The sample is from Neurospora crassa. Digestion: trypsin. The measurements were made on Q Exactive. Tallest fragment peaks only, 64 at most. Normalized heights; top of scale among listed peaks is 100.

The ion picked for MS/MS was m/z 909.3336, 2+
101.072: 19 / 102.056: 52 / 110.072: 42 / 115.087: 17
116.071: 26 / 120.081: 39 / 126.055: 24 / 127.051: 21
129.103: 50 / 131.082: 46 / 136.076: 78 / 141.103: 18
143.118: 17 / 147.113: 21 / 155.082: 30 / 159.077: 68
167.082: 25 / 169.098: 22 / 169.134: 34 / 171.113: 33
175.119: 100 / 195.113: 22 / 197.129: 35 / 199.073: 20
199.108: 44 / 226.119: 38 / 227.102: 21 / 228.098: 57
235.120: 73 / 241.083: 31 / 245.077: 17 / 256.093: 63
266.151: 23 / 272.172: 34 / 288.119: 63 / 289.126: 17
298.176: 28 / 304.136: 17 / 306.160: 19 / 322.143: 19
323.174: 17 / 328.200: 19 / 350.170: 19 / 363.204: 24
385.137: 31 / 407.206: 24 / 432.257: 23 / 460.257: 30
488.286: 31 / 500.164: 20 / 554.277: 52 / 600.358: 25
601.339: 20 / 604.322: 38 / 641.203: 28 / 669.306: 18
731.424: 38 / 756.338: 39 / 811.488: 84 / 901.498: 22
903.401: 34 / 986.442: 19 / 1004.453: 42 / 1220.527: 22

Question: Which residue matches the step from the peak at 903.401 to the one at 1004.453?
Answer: They sit 101.052 apart, and that matches threonine (T) (residue mass 101.048).

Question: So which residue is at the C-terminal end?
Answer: Arginine, i.e. R.

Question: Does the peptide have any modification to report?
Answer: Yes, it carries phosphorylation on S2.

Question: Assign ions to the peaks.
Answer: y1 +R at 175.12 | y2 +M at 306.16 | y3 +T at 407.21 | y4 +F at 554.28 | y5 +D at 669.31 | y6 +S at 756.34 | y7 +F at 903.40 | y8 +T at 1004.45 | y10 +SE at 1220.53 | y8-H2O at 986.44 | b2-H3PO4 at 127.05 | b3-H3PO4 at 256.09 | b4-H3PO4 at 385.14 | b5-H3PO4 at 500.16 | imm. E at 102.06 | imm. F at 120.08

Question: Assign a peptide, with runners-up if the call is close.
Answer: GS[Phospho]EEDSETFSDFTMR
Confidence: very strong

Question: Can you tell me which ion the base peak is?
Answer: It is y1 at m/z 175.119: the last residue (R), charge 1+.

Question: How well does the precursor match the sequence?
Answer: The computed m/z is 909.3322; the error is therefore +1.5 ppm.

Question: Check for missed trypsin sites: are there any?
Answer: No, none.

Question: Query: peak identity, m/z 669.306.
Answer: m/z 669.306 is due to y5, that is, the last 5 residues (DFTMR), charge 1+.